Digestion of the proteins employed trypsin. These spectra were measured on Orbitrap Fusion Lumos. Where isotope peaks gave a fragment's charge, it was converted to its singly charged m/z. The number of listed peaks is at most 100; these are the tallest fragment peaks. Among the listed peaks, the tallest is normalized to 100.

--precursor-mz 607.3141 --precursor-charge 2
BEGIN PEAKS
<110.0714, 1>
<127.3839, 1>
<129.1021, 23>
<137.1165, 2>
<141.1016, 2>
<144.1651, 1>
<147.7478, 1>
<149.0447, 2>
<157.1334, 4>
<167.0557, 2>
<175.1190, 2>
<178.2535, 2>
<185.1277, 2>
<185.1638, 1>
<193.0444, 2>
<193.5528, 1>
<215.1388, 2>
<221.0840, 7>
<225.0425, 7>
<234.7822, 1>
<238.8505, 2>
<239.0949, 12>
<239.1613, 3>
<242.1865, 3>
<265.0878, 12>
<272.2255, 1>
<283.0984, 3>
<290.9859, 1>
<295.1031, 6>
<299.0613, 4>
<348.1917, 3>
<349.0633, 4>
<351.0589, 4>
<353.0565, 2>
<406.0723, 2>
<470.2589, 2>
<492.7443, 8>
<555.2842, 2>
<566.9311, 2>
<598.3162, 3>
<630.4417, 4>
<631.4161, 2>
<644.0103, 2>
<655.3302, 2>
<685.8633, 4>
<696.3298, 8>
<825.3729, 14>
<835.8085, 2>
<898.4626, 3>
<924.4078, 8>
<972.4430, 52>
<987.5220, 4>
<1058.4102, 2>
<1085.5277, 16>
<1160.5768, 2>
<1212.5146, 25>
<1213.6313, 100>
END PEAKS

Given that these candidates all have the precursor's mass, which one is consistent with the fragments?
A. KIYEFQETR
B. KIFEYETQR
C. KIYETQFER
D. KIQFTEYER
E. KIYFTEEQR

Option B: KIFEYETQR.

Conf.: 0.99
Annotated peaks: 175.1190 y1, 242.1865 b2, 696.3298 y5, 825.3729 y6, 972.4430 y7, 1085.5277 y8